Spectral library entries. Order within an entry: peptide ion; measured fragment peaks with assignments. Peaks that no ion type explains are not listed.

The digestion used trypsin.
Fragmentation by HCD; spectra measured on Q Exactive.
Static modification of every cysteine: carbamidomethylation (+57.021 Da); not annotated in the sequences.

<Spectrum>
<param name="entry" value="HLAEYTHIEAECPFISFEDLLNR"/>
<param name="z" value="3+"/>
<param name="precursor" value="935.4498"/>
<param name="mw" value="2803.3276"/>
<moz>993.501 110.072 251.151 1350.710 223.156 727.823 547.768 647.808 1106.586 426.705 906.466 515.331 715.339 245.129 217.134 759.404 175.119 1294.606 136.076 965.480 1253.652 849.883 630.361 1510.743 852.394 545.289 1454.639 120.081 1094.524 133.043 405.157</moz>
<relInt>100 68 64 56 44 43 40 39 36 35 28 24 22 22 21 18 18 17 15 15 15 15 14 13 13 12 12 12 11 11 10</relInt>
<label>"y8" "H immonium" "b2" "y11" "a2" "b12(2+)" "b9(2+)" "b11(2+)" "y9" "b7(2+)" "y7" "y4" "b6" "PF internal" "PF-CO internal" "y6" "y1" "b11" "Y immonium" "b8" "y10" "b14(2+)" "y5" "y12" "b7" "y9-NH3(2+)" "b12" "F immonium" "b9" "C(cam) immonium" "CPF internal"</label>
</Spectrum>
ID confidence: near certain